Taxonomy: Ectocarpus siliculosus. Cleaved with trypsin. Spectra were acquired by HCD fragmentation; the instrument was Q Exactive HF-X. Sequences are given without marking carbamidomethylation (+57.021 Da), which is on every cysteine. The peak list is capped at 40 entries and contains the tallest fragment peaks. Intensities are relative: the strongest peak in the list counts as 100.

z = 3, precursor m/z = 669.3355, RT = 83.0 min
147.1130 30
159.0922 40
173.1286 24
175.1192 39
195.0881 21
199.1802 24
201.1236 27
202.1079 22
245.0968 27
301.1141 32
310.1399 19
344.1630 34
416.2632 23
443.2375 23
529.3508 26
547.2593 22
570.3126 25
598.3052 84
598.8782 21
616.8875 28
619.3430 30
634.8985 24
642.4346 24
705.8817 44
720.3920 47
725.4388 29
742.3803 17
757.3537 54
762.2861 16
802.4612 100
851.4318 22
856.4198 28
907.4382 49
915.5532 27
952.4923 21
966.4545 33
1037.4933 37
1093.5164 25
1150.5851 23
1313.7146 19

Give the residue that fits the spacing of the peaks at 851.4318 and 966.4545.
The match is aspartate (D): gap 115.0227, residue mass 115.0269.

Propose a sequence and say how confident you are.
ADNLPM[Oxidation]VVIADMTSNSAIK
Conf.: confident

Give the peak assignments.
147.1130 → y1
201.1236 → y4-NH3^2
301.1141 → b3
344.1630 → PM[Oxidation]V internal
619.3430 → y6
720.3920 → y7
757.3537 → b7
851.4318 → y8
856.4198 → b8
952.4923 → b9-NH3
966.4545 → y9
1037.4933 → y10
1150.5851 → y11

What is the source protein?
Protein disulfide-isomerase (Pdi3, D7FM90), residues 308 to 326.

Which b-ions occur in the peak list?
b3, b7 and b8.

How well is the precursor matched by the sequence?
Compared with the calculated m/z (669.3359), the error amounts to -0.7 ppm.

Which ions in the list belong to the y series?
y1, y6, y7, y8, y9, y10 and y11.